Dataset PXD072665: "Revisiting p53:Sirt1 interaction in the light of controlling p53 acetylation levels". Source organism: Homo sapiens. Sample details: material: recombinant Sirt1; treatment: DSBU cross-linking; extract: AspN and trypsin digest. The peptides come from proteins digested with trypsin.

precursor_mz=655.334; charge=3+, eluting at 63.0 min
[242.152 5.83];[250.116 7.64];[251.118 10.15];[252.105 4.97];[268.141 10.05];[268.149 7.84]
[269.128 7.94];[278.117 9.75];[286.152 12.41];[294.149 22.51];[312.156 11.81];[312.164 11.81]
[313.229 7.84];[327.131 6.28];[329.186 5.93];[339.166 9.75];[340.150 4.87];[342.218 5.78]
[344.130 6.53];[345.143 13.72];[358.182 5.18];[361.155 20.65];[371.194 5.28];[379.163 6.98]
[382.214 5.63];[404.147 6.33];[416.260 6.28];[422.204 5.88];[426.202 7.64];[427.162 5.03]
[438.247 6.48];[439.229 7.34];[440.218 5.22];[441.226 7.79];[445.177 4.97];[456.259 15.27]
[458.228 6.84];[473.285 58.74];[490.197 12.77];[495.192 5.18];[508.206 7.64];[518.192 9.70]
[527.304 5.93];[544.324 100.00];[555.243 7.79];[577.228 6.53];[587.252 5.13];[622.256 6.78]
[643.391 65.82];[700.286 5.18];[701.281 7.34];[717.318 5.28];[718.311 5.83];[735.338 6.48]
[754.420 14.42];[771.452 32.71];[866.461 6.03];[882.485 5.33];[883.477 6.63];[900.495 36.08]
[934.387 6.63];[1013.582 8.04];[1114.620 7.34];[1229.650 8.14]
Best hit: NYTQ(+0.98)NIDTLEQVAGIQR (0.90); alternatively NYTQN(+0.98)IDTLEQVAGIQR (0.10)
Localization is not certain.
PTMs: deamidation on Q4
Theoretical neutral mass: 1962.9647 Da
Share of listed intensity explained: 68%
Bond coverage: 13 of 16
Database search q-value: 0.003
Organism: Homo sapiens
Order not shown by the fragments: N1-Y2, I15-R17
Fragment matches, taking the likeliest candidate: internal IQ = 242.152; a2 = 250.116; b2 = 278.117; y2-NH3 = 286.152; internal TQ(+0.98)N-H2O = 327.131; internal TQ(+0.98)N = 345.143; b3-H2O = 361.155; internal LEQ = 371.194; b3 = 379.163; y3 = 416.260; y4-NH3 = 456.259; internal TQ(+0.98)NI = 458.228; y4 = 473.285; b4-H2O = 490.197; b4 = 508.206; y5-NH3 = 527.304; y5 = 544.324; b5 = 622.256; y6 = 643.391; b6-H2O = 717.318; b6-NH3 = 718.311; b6 = 735.338; y7-NH3 = 754.420; y7 = 771.452; y8-H2O = 882.485; y8-NH3 = 883.477; y8 = 900.495; b8-NH3 = 934.387; y9 = 1013.582; y10 = 1114.620; y11 = 1229.650